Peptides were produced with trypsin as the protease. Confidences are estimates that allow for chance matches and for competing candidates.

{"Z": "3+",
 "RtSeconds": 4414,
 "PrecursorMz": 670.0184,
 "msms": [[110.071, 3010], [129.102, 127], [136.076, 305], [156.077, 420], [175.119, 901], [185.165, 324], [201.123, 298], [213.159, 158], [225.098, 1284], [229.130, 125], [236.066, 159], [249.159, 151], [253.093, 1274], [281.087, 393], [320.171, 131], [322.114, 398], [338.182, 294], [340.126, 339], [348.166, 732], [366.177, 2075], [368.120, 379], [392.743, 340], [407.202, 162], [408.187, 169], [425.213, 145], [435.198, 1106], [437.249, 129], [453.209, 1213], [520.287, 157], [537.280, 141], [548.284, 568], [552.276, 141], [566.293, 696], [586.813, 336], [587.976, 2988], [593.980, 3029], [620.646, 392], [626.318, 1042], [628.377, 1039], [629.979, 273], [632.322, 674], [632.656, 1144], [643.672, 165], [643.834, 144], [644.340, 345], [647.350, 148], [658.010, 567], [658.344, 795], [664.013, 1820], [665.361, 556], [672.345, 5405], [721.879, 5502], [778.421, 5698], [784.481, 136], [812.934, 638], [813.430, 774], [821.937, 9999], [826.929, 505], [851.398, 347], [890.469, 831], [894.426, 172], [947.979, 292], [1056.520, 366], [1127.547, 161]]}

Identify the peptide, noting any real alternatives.
IDHSLVGNVC[Carbamidomethyl]ERPSVVAR
ID confidence: very strong, 99%
Alternatives: nothing close

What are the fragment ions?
[(110.07, "immonium H"), (175.12, "y_1"), (185.17, "int LV-CO"), (201.12, "a_2"), (213.16, "int LV"), (225.10, "int HS"), (229.13, "y_2-NH3"), (253.09, "int DH"), (322.11, "int DHS-H2O"), (338.18, "a_3"), (340.13, "int DHS"), (348.17, "b_3-H2O"), (366.18, "b_3"), (392.74, "y_7(2+)"), (425.21, "a_4"), (435.20, "b_4-H2O"), (437.25, "int HSLV"), (453.21, "b_4"), (537.28, "y_9(2+)"), (548.28, "b_5-H2O"), (566.29, "b_5"), (586.81, "y_10(2+)"), (593.98, "y_16(3+)"), (628.38, "y_6"), (632.32, "y_17(3+)"), (632.66, "y_17(3+) isotope"), (643.83, "y_11(2+)"), (647.35, "b_6-H2O"), (664.01, "prec-H2O(3+)"), (665.36, "b_6"), (672.35, "y_12(2+)"), (721.88, "y_13(2+)"), (778.42, "y_14(2+)"), (784.48, "y_7"), (812.93, "y_15-H2O(2+)"), (813.43, "y_15-NH3(2+)"), (821.94, "y_15(2+)"), (890.47, "y_16(2+)"), (947.98, "y_17(2+)"), (1056.52, "y_9-NH3")]